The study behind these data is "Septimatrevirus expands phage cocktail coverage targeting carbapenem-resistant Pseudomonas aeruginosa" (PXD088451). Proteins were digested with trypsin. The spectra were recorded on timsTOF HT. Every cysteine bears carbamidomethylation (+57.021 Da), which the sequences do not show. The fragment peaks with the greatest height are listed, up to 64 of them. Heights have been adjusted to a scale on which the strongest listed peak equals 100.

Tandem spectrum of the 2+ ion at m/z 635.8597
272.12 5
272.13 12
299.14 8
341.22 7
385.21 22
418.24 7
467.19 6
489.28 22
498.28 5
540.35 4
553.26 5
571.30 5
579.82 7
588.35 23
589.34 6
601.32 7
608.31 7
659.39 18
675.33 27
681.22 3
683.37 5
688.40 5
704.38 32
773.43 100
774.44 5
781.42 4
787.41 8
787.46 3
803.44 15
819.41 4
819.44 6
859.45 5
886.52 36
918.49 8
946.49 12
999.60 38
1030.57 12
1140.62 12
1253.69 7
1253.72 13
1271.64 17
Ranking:
1) DGVLINAVASVGR (confident)
Precursor error: +0.6 ppm
Cleavages seen: 7 of 12
From protein: Tail fiber protein (A0A6M4B9N9)
Position in protein: 119-131
Termini: one end was not made by the enzyme
Peak identities: 272.13 [b3], 341.22 [internal LIN], 385.21 [b4], 418.24 [y4], 489.28 [y5], 498.28 [b5], 588.35 [y6], 659.39 [y7], 683.37 [b7], 773.43 [y8], 886.52 [y9], 999.60 [y10]